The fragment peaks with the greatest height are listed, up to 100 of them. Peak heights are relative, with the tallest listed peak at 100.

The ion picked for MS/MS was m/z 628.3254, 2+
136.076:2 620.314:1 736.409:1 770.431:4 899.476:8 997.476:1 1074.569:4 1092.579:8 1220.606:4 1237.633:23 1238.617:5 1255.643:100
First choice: QLDERRLYY (confidence 90%)
Chemical formula: C56H86N16O17
Theoretical neutral mass: 1254.6357 Da
Mass error: +0.4 ppm
Backbone bonds with an ion: 3 of 8
Protein's organism: Homo sapiens
Observed mass: 1254.636 Da
Order taken from the database: Q1-D3, R5-Y8
Labelled peaks: prec = 1255.643, y6 = 899.476, b8 = 1074.569, y5 = 770.431, Y immonium = 136.076, y7-NH3 = 997.476

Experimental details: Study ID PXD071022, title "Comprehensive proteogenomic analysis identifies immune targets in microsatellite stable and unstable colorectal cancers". Sample organism: Homo sapiens. Sample conditions: material: primary tumor tissue (rectum); clinical group: rectum adenocarcinoma; extract: HLA class I peptides (W6/32 immunoprecipitation). Digestion: none; peptides measured without protease treatment. The mass spectrometer used for acquisition was Orbitrap Ascend.